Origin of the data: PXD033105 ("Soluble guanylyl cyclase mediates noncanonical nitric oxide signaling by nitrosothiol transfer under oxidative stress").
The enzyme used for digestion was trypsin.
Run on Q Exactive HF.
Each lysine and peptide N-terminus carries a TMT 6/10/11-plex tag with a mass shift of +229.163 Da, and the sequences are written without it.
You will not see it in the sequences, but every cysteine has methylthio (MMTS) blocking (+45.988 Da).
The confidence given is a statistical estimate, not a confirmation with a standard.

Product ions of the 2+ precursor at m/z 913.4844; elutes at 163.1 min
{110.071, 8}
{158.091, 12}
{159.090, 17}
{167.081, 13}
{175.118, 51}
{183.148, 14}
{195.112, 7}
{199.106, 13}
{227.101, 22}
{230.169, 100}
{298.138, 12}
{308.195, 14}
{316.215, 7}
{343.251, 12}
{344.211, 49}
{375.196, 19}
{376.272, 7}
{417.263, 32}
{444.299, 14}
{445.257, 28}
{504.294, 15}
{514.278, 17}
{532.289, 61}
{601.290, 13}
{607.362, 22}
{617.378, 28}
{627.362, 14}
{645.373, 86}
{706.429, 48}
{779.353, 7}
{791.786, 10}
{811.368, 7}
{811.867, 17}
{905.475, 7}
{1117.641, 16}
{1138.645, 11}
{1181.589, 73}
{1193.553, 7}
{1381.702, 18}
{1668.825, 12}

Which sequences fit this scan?
NTSLPPLWSPEAER
How sure: very high
Runners-up: nothing close

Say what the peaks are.
158.091 = y1-17, 159.090 = imm W, 175.118 = y1, 195.112 = internal PP, 199.106 = internal PE-28, 227.101 = internal PE, 230.169 = tag ion, 298.138 = internal PEA, 308.195 = internal LPP, 316.215 = a1, 344.211 = b1, 375.196 = y3, 417.263 = a2, 445.257 = b2, 504.294 = a3, 514.278 = b3-18, 532.289 = b3, 601.290 = y5, 617.378 = a4, 627.362 = b4-18, 645.373 = b4, 1138.645 = b8, 1181.589 = y10, 1381.702 = y12

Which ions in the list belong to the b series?
b1, b2, b3, b4 and b8.

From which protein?
Nuclear pore complex protein Nup153 (Nup153, E9Q3G8, Mus musculus), residues 202 to 215 (shared; other genes: 1).

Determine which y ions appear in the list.
y1, y3, y5, y10 and y12.